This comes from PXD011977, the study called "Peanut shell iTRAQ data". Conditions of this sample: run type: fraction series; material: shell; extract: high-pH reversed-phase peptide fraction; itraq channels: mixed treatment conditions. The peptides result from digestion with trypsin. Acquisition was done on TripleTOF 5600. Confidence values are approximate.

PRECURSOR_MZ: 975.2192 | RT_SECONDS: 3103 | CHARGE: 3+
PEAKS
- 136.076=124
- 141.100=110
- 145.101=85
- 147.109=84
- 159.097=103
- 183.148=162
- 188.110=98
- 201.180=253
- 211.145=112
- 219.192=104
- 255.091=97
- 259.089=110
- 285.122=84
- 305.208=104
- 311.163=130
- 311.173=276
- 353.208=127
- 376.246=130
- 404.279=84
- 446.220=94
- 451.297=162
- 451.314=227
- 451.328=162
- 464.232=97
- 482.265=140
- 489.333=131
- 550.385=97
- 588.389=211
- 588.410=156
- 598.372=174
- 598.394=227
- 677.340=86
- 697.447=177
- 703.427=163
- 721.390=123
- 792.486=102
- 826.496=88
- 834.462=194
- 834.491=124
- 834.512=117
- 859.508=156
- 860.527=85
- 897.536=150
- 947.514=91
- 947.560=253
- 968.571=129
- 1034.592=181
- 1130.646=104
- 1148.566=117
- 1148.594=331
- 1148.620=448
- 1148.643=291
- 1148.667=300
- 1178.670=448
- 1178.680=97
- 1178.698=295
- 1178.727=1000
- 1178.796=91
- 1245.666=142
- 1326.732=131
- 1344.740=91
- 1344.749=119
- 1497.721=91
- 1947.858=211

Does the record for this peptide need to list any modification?
Yes. On the peptide: an iTRAQ 8-plex tag on the N-terminus, deamidation on N4 and an iTRAQ 8-plex tag on K22.

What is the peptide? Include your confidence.
(itraq8)-ALVN(deam)MISNPVNSTVPIAAEVFK(itraq8) (confidence 0.99)

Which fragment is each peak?
- b8, 1148.620
- y8, 1178.698
- internal-NPV, 311.173
- b6, 947.560
- y1, 451.314
- y2, 598.394
- b5, 834.462
- b7, 1034.592
- y3, 697.447
- b4, 703.427
- b3, 588.410
- y5, 897.536
- b9, 1245.666
- b10-18, 1326.732
- b2, 489.333
- b1, 376.246
- y6, 968.571
- b10, 1344.749
- y4, 826.496

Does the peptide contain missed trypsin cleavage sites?
No missed cleavages.

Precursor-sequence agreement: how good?
That is an error of +0.3 ppm, since the calculated m/z is 975.2189.